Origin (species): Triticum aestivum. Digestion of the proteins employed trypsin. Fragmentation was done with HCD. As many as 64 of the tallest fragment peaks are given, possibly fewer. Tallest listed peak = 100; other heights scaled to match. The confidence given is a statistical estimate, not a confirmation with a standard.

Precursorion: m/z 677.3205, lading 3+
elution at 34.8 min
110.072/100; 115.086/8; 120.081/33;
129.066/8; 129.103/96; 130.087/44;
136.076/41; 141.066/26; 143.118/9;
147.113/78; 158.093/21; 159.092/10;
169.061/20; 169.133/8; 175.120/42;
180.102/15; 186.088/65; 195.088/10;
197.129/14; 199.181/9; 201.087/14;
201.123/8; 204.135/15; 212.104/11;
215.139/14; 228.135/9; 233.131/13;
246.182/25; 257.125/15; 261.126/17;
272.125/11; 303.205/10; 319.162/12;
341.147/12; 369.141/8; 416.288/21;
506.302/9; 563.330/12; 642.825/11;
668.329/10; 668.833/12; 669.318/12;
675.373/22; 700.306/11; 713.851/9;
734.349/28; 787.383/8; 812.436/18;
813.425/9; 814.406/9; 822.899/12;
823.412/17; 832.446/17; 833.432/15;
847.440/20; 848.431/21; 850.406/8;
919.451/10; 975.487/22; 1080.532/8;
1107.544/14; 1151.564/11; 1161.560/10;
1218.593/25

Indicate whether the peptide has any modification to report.
No, nothing to report.

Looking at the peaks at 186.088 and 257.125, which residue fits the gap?
Difference 71.037, in line with alanine (A) (residue mass 71.037).

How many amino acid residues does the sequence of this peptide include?
A total of 19 residues.

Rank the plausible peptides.
ANAEAFAHGWYHSGDLGVK [0.99]

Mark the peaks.
Imm-H 110.072; Imm-F 120.081; y1-H2O 129.103; y1-NH3 130.087; Imm-Y 136.076; y1 147.113; a2 158.093; Imm-W 159.092; b2-NH3 169.061; b2 186.088; int. HG 195.088; int. AE 201.087; y2 246.182; b3 257.125; int. AEA 272.125; y3 303.205; b4-NH3 369.141; y4 416.288; y12-H2O²⁺ 669.318; y7 675.373; y13²⁺ 713.851; y14²⁺ 787.383; y8 812.436; y15²⁺ 822.899; y9 975.487; y10 1161.560; y11 1218.593

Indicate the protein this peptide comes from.
4-coumarate--CoA ligase (CFC21_051997, A0A9R1G7I3), residues 434 to 452; the same sequence is also encoded elsewhere (other genes: 1).